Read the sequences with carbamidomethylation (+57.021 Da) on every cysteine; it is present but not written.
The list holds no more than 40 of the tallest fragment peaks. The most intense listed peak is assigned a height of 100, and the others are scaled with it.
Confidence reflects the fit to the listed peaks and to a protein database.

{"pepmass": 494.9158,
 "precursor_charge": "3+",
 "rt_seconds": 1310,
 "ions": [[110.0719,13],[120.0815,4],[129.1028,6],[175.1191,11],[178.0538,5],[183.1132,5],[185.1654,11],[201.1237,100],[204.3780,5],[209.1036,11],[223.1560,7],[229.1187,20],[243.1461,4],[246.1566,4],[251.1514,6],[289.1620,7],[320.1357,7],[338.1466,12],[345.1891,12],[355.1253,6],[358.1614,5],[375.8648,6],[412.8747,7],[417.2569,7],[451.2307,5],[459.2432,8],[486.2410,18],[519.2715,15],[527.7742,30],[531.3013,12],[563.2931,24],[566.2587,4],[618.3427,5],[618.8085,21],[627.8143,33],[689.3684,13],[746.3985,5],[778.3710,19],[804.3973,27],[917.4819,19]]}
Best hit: DLEAHIDSANKNR
Match confidence: 99%
Lower-ranked matches: none
Modifications: none | Molecular formula: C60H99N21O23 | Calculated mass: 1481.7223 Da | Backbone bonds with an ion: 10 of 12 | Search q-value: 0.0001 | Protein match: Myosin-9 (MYH9, P35579) | Species: Homo sapiens | Observed mass: 1481.726 Da | Order not fixed by the main ion series: D1-L2, S8-A9
What each peak is: 110.0719: H immonium | 175.1191: y1 | 201.1237: a2 | 209.1036: internal AH | 223.1560: internal HI-CO | 229.1187: b2 | 243.1461: internal NK | 251.1514: internal HI | 289.1620: y2 | 320.1357: internal EAH-H2O | 338.1466: internal EAH | 345.1891: y6^2+ | 358.1614: b3 | 375.8648: y10^3+ | 417.2569: y3 | 451.2307: internal LEAH | 459.2432: y8^2+ | 527.7742: y9^2+ | 531.3013: y4 | 563.2931: y10^2+ | 566.2587: b5 | 618.8085: y11-H2O^2+ | 627.8143: y11^2+ | 689.3684: y6 | 804.3973: y7 | 917.4819: y8

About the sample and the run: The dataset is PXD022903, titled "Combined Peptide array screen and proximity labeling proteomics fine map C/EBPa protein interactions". Material from Homo sapiens was analysed. NB4 cells grown with 1 mM biotin and doxycycline for 24 h, RIPA lysis, neutravidin-agarose pulldown, LysC/trypsin digestion, C18 stage tips; Easy-nLC1200, 2 h C18 gradient, Q Exactive HF-X, DDA top20, label-free quantification. Sample conditions: strain: NB4; material: cells; extract: neutravidin pulldown of biotinylated proteins; method: BioID, label-free DDA, Q Exactive HF-X. The protease used was trypsin. Fragmentation was carried out by HCD.